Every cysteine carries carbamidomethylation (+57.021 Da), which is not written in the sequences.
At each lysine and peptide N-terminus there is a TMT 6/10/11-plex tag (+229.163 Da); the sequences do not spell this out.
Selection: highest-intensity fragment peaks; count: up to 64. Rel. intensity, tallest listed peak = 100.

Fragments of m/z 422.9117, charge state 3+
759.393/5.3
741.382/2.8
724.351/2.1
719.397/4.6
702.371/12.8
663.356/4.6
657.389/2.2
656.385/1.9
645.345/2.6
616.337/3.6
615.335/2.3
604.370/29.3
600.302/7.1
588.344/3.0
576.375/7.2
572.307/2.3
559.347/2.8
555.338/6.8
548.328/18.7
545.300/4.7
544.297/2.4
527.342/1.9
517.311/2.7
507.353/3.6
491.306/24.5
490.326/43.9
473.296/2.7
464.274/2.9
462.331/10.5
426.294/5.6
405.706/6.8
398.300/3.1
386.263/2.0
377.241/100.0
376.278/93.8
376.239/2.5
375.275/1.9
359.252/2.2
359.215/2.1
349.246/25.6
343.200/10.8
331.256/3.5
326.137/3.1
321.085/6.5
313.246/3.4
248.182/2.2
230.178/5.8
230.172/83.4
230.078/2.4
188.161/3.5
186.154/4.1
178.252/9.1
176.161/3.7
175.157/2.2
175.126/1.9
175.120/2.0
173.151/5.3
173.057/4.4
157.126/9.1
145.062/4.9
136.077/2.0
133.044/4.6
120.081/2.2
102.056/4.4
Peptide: FLNDGDK
Match probability: 99%
PTMs: only the fixed ones
Formula: C51[13C]8H93N11[15N]2O17
Monoisotopic mass: 1265.7021 Da
Mass error: +8.8 ppm
Matched intensity: 74%
Bond coverage: 6 of 6
Neutral mass: 1265.713 Da
Assignments: y1 = 376.278, y2 = 491.306, y3 = 548.328, y4 = 663.356, b1 = 377.241, b2 = 490.326, b3 = 604.370, b4 = 719.397, y1-NH3 = 359.252, y2-H2O = 473.296, y4-H2O = 645.345, b4-NH3 = 702.371, b5-NH3 = 759.393, a1 = 349.246, a2 = 462.331, a3 = 576.375, int. DG-CO = 145.062, int. DG = 173.057, int. ND = 230.078, F immonium = 120.081, tag ion = 230.172

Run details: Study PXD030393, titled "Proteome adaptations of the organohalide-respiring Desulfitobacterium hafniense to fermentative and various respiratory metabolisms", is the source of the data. In terms of species, the sample is from Desulfitobacterium hafniense DCB-2. Conditions of this sample: strain: DCB-2; material: cells; extract: OFF-Gel peptide fraction; fraction: 01. The protease used was trypsin. Spectra from Orbitrap Fusion Lumos, fragmentation method HCD.